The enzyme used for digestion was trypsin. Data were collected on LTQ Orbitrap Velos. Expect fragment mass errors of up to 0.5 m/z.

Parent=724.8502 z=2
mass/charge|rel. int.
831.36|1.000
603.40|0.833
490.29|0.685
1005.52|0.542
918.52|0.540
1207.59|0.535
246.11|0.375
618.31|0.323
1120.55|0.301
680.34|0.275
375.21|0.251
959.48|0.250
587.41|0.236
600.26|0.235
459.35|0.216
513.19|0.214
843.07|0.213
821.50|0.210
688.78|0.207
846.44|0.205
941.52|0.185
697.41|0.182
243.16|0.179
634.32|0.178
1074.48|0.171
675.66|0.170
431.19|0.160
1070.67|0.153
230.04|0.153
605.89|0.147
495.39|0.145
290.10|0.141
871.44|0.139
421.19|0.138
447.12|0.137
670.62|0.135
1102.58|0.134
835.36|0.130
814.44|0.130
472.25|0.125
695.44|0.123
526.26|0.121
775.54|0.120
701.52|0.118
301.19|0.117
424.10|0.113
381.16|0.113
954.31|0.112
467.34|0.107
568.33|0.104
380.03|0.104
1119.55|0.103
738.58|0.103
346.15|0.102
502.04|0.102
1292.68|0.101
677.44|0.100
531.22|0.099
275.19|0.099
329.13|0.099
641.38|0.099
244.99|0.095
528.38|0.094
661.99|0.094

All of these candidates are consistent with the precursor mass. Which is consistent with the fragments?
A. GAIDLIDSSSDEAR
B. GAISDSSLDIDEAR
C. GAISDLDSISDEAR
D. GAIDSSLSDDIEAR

Answer: B, GAISDSSLDIDEAR.

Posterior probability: 0.99
Fragment matches: 246.11 [y2], 301.19 [a4], 329.13 [b4], 375.21 [y3], 472.25 [y4-18], 490.29 [y4], 513.19 [b6-18], 531.22 [b6], 600.26 [b7-18], 603.40 [y5], 618.31 [b7], 814.44 [y7-17], 831.36 [y7], 846.44 [b9], 918.52 [y8], 941.52 [b10-18], 959.48 [b10], 1005.52 [y9], 1074.48 [b11], 1102.58 [y10-18], 1120.55 [y10], 1207.59 [y11]